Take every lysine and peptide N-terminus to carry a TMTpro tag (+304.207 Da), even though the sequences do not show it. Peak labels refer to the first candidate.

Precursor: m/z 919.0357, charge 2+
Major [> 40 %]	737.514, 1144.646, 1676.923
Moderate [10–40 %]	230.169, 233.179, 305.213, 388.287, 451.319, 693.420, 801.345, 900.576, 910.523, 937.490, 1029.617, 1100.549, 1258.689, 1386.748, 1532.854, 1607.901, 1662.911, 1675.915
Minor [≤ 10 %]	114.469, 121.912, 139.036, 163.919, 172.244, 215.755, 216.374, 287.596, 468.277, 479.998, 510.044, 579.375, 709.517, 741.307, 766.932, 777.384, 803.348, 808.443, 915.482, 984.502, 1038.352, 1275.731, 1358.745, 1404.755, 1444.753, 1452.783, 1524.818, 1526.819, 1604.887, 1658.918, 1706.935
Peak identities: 451.319 -> y1 +K | 579.375 -> y2 +Q | 693.420 -> y3 +N | 808.443 -> y4 +D | 937.490 -> y5 +E | 1100.549 -> y6 +Y | 737.514 -> b1 +K | 900.576 -> b2 +Y | 1029.617 -> b3 +E | 1144.646 -> b4 +D | 1258.689 -> b5 +N | 1386.748 -> b6 +Q | 709.517 -> a1 | 1358.745 -> a6 | 910.523 -> precursor-NH3++ | 305.213 -> cleaved tag
ID: KYEDNQK
P(correct): 99%
Modifications: only the fixed ones
Monoisotopic mass: 1836.0563 Da
Backbone bonds with an ion: 6 of 6
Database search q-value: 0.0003
Protein: Laminin subunit beta-1 (Lamb1, P02469)
Location: 1746-1752
Protein's organism: Mus musculus

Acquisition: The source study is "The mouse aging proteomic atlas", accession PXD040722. The sample was sourced from Mus musculus. Sample conditions: strain: C57BL/6J; genotype: wild type; mixed in run: ages 6, 15, 24 and 30 months. enzyme=trypsin. Mass spectrometer: Orbitrap Fusion Lumos.